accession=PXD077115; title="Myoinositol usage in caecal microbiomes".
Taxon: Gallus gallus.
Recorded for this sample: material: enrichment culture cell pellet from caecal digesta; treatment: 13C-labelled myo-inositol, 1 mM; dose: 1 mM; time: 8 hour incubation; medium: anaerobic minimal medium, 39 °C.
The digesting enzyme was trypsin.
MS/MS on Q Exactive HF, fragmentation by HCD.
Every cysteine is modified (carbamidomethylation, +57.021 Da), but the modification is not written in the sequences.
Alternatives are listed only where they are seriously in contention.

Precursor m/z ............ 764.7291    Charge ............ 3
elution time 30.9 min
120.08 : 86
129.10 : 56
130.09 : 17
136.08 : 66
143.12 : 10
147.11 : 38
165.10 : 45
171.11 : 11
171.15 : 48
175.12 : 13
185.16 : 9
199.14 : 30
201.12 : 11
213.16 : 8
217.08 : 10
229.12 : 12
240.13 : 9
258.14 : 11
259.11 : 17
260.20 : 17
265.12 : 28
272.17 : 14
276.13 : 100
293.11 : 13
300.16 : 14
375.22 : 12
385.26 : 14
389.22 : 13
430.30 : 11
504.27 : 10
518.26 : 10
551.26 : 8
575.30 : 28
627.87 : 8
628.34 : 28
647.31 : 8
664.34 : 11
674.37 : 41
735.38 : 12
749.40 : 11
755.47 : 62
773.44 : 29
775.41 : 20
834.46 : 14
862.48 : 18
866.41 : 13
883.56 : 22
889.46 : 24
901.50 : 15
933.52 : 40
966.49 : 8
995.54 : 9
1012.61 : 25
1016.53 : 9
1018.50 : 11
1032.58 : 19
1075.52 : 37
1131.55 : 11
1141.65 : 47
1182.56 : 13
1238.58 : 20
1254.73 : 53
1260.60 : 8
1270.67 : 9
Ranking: {"VVLGEHNLAVEDDGAVVAEVEK": "confident, 99%"}
PTMs: none
Precursor error: +0.4 ppm
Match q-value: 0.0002
Source protein: Chymotrypsin C (CTRC, A0A1D5NU45)
Residues: 84-105
Taxon: Gallus gallus
Neutral mass: 2291.165 Da
Identified fragments: {"129.10": "y1-H2O", "171.15": "a2", "674.37": "y6", "933.52": "b9", "147.11": "y1", "199.14": "b2", "773.44": "y7", "575.30": "y5", "1032.58": "b10", "862.48": "b8", "130.09": "y1-NH3", "901.50": "y9", "300.16": "int. LGE", "375.22": "y3", "1131.55": "y11", "749.40": "b7", "258.14": "y2-H2O", "504.27": "y4", "1016.53": "y10", "1260.60": "y12"}
Looks chimeric with: FQIEEKPVEGLLK, charge 2, m/z 765.43; its peaks: y2 260.20, b2 276.13, b3 389.22, y4 430.30, b4 518.26, b5 647.31, y7 755.47, y8 883.56, y9 1012.61, y10 1141.65, y11 1254.73, b11 1270.67